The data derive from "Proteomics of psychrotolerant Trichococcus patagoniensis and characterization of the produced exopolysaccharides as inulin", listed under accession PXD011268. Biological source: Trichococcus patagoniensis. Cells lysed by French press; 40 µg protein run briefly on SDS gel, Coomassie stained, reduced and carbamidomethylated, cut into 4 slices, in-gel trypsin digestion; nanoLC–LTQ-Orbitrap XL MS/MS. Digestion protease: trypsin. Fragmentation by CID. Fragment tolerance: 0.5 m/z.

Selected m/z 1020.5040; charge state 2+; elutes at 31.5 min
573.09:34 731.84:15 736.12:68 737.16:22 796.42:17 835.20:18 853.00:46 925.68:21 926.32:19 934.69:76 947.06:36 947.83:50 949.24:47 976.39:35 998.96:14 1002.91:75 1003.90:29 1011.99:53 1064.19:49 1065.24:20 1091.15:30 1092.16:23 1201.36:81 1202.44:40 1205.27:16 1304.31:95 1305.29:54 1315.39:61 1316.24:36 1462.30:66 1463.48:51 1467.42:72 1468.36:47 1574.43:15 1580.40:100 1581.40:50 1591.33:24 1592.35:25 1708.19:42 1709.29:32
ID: TAYIEFNHDNVYLQNAK
Estimated confidence: 99%
Other possibilities: none in contention
PTMs: none; Theoretical neutral mass: 2038.9749 Da; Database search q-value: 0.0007; From protein: Peptide/nickel transport system substrate-binding protein/oligopeptide transport system substrate-binding protein (C8U37_10839, A0A2T5IKX0); Protein positions: 298-314; Protein's organism: Trichococcus patagoniensis; Observed mass: 2038.993 Da; Order not shown by the fragments: T1-A2, Q14-K17
Labelled peaks: y5 = 573.09; y12^2 = 731.84; y6 = 736.12; y6 isotope = 737.16; y13^2 = 796.42; y7 = 835.20; y14^2 = 853.00; y15-H2O^2 or y15-NH3^2 = 925.68; y15^2 = 934.69; y8 = 949.24; y9 = 1064.19; y9 isotope = 1065.24; b9 = 1091.15; b9 isotope = 1092.16; y10 = 1201.36; y10 isotope = 1202.44; b10 = 1205.27; b11 = 1304.31; b11 isotope = 1305.29; y11 = 1315.39; y11 isotope = 1316.24; y12 = 1462.30; y12 isotope = 1463.48; b12 = 1467.42; b12 isotope = 1468.36; y13-NH3 = 1574.43; b13 = 1580.40; b13 isotope = 1581.40; y13 = 1591.33; y13 isotope = 1592.35